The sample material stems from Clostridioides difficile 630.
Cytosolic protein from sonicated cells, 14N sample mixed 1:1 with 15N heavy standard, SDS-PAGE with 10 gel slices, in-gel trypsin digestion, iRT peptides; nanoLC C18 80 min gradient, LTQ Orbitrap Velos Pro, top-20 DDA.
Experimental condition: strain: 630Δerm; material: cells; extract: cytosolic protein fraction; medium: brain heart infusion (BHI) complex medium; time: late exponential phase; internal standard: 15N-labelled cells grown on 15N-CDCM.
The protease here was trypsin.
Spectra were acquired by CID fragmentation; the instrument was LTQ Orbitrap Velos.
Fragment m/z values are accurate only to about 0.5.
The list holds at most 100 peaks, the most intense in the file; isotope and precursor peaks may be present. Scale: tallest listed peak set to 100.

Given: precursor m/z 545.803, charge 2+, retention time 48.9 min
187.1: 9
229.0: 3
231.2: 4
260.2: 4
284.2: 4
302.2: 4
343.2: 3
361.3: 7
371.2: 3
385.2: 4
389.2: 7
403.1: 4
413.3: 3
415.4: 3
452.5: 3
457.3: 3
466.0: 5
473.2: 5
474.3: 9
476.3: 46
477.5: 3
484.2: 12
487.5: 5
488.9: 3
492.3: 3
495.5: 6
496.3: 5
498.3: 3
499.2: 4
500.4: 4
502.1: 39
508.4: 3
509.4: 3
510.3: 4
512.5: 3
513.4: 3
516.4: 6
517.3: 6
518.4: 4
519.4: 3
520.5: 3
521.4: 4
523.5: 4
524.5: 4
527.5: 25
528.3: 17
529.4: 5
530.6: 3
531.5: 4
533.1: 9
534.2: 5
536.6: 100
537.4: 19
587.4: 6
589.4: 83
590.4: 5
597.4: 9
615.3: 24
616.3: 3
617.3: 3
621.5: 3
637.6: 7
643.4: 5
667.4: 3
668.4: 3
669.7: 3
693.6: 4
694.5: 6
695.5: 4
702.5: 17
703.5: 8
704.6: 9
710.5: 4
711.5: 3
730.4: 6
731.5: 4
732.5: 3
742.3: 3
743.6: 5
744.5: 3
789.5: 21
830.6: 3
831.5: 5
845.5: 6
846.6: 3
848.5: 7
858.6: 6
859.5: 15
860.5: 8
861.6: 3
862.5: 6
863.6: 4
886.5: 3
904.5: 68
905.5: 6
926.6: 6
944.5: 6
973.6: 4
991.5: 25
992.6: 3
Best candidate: VSDSLLN[+0.9840]TIK (99%)
Mods: deamidation on N7
Calculated monoisotopic mass: 1089.5918 Da
Bond coverage: 9 of 9
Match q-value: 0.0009
Precursor neutral mass: 1089.591 Da
Identified fragments: b2 187.1; y2 260.2; b3-H2O 284.2; b3 302.2; y3 361.3; b4-H2O 371.2; b4 389.2; a5 474.3; y4 476.3; y4 isotope 477.5; b5-H2O 484.2; b5 502.1; parent-H2O++ 536.6; y5 589.4; y5 isotope 590.4; b6-H2O 597.4; b6 615.3; b6 isotope 616.3; y6 702.5; y6 isotope 703.5; b7 730.4; y7 789.5; b8 831.5; y8-H2O 886.5; y8 904.5; y8 isotope 905.5; b9 944.5; y9-H2O 973.6; y9 991.5; y9 isotope 992.6